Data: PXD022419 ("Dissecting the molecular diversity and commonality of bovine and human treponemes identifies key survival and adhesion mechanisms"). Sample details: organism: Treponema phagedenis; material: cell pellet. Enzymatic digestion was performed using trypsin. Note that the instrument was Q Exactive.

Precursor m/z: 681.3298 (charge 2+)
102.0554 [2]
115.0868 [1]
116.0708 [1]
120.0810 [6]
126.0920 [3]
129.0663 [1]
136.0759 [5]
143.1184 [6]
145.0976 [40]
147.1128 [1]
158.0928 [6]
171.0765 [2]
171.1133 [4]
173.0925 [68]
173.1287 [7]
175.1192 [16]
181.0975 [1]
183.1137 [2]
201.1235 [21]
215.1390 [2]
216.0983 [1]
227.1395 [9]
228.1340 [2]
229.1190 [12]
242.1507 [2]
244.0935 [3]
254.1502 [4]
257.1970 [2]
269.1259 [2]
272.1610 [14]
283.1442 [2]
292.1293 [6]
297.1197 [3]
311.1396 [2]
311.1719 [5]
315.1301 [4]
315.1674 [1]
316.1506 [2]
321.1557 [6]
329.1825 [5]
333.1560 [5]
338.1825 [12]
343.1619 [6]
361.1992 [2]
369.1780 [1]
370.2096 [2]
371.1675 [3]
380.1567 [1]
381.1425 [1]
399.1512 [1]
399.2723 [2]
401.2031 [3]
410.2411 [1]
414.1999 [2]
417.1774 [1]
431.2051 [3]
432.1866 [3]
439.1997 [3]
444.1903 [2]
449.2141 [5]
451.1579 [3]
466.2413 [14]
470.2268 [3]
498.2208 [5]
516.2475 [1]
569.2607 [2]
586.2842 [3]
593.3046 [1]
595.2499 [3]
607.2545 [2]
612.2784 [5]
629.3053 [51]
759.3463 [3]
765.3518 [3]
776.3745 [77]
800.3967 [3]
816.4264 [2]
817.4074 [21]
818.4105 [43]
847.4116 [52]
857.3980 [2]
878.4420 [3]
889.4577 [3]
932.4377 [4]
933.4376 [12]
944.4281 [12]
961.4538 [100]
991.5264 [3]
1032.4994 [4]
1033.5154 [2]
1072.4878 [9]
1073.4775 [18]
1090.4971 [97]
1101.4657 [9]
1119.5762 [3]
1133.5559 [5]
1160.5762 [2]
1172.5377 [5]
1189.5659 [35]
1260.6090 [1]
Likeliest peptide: TAVENAFYQYR (confidence 99%)
Molecular formula: C62H88N16O19
Precursor error: +2.8 ppm
Intensity explained: 78%
Bonds covered: 10 of 10
Protein match: FTR1 family iron permease (FUT82_07540, A0A0B7H0Z9)
Position in protein: 98-108
Precursor neutral mass: 1360.645 Da
Fragment matches: imm. E at 102.0554; imm. F at 120.0810; imm. Y at 136.0759; AV-CO internal at 143.1184; a2 at 145.0976; y1-NH3 at 158.0928; AV internal at 171.1133; b2 at 173.0925; y1 at 175.1192; VE-CO internal at 201.1235; EN-CO internal at 216.0983; VE internal at 229.1190; EN internal at 244.0935; b3-H2O at 254.1502; b3 at 272.1610; FY-CO internal at 283.1442; YQ internal at 292.1293; ENA-H2O internal at 297.1197; FY internal at 311.1396; ENA internal at 315.1301; y2-NH3 at 321.1557; NAF internal at 333.1560; y2 at 338.1825; VEN internal at 343.1619; b4 at 401.2031; AVEN internal at 414.1999; FYQ internal at 439.1997; y3-NH3 at 449.2141; y3 at 466.2413; b5-NH3 at 498.2208; b6-NH3 at 569.2607; b6 at 586.2842; y4-NH3 at 612.2784; y4 at 629.3053; y5-NH3 at 759.3463; y5 at 776.3745; y6 at 847.4116; y7-NH3 at 944.4281; y7 at 961.4538; y8-H2O at 1072.4878; y8-NH3 at 1073.4775; y8 at 1090.4971; y9-NH3 at 1172.5377; y9 at 1189.5659; y10 at 1260.6090